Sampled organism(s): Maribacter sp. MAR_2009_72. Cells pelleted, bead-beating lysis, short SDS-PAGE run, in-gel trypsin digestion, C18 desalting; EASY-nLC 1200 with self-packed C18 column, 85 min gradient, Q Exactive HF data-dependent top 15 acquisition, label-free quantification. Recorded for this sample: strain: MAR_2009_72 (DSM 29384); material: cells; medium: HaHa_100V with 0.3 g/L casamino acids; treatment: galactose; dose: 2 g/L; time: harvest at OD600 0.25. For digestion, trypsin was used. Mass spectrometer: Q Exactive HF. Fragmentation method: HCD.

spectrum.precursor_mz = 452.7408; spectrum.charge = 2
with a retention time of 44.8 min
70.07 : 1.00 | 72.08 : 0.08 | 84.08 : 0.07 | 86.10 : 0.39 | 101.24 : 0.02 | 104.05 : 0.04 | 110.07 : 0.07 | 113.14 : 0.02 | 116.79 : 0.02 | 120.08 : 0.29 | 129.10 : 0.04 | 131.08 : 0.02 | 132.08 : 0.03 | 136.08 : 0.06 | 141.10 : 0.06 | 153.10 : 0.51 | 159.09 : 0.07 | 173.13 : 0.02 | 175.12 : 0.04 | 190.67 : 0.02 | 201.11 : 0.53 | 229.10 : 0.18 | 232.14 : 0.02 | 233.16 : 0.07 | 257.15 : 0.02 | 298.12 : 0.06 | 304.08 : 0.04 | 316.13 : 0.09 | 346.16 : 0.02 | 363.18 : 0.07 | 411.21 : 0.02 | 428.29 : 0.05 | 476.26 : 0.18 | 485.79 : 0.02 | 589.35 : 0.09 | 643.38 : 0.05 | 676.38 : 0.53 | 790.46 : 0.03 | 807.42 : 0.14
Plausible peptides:
#1 PMSILMGR (prob. 0.99)
Mods: none | Observed mass: 903.467 Da
What each peak is:
* 70.07 = immonium P
* 201.11 = a2
* 676.38 = y6
* 86.10 = immonium L/I
* 476.26 = y4
* 229.10 = b2
* 807.42 = y7
* 316.13 = b3
* 589.35 = y5
* 363.18 = y3
* 298.12 = b3-H2O
* 175.12 = y1
* 104.05 = immonium M
* 346.16 = y3-NH3
* 411.21 = b4-H2O
* 232.14 = y2